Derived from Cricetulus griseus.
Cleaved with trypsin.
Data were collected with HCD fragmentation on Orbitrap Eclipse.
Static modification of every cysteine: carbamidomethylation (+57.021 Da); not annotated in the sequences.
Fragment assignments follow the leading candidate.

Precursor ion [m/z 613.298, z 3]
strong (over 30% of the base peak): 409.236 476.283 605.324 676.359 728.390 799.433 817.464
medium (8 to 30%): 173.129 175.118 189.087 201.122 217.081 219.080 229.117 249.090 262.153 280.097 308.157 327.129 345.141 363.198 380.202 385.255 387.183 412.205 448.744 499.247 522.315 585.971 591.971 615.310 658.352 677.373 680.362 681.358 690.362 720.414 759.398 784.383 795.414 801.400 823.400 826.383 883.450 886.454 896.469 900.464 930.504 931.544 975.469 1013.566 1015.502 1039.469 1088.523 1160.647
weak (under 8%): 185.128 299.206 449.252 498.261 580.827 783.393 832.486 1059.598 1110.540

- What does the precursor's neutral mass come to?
  In daltons, 1836.872, from (m/z − 1.00728) × 3.

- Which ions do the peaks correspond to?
  y6 (676.36), y5 (605.32), y4 (476.28), b7 (799.43), b6 (728.39), y1 (175.12), y3 (363.20), b5 (615.31), y7 (823.40), y9 (1039.47), prec-CH4SO+++ (591.97), b5++ (308.16), int(M(+15.99)A) (219.08), y9-CH4SO (975.47), y7-CH4SO (759.40), b9 (1015.50), b8 (886.45), y7++ (412.21), b9-H2O++ (499.25), int(SE) (217.08), y7-CH4SO++ (380.20), y6-H2O (658.35), y2 (262.15), int(TS) (189.09), int(LA) (185.13)

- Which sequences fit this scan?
  KTQEQLASEM(+15.99)AELTSR
Conf.: very strong
Further peaks fit a co-eluting peptide: AASDIAM(+15.99)TELPPTHPIR (3+, m/z 612.65): b4 (345.14), y3 (385.26), y4 (522.32), y6 (720.41), y7 (817.46), y9 (1059.60)